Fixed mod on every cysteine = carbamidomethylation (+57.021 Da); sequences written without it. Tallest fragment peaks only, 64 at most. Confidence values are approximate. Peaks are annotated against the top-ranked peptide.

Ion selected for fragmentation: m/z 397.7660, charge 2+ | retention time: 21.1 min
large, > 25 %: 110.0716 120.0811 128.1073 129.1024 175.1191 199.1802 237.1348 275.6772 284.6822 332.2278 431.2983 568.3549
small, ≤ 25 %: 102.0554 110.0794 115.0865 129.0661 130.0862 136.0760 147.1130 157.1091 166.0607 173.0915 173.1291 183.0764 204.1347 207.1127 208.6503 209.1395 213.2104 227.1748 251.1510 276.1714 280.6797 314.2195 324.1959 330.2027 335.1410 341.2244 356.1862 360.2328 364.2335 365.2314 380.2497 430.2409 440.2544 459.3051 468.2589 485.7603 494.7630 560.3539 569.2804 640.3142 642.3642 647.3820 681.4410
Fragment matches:
  110.07 immonium H
  129.10 y1-H2O+
  130.09 y1-NH3+
  147.11 y1+
  199.18 a2+
  204.13 y2+
  209.14 internal-HV-CO
  227.17 b2+
  237.13 internal-HV
  251.15 internal-LH
  276.17 y5-NH3++
  284.68 y5++
  314.22 y3-H2O+
  332.23 y3+
  341.22 y6++
  364.23 b3+
  365.23 internal-HVK
  431.30 y4+
  568.35 y5+
  681.44 y6+
Match: LLHVKGK
Match probability: 99%
Modifications: none; Theoretical neutral mass: 793.5174 Da; Precursor mass error: +0.0 ppm; Bond coverage: 6 of 6; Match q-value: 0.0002; Precursor neutral mass: 793.517 Da; Residues the ladder does not order: none

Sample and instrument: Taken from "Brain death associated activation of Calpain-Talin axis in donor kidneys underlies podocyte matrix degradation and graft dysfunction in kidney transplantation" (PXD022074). The origin of the sample is Homo sapiens. Enzyme: trypsin. The spectra were recorded on Q Exactive HF.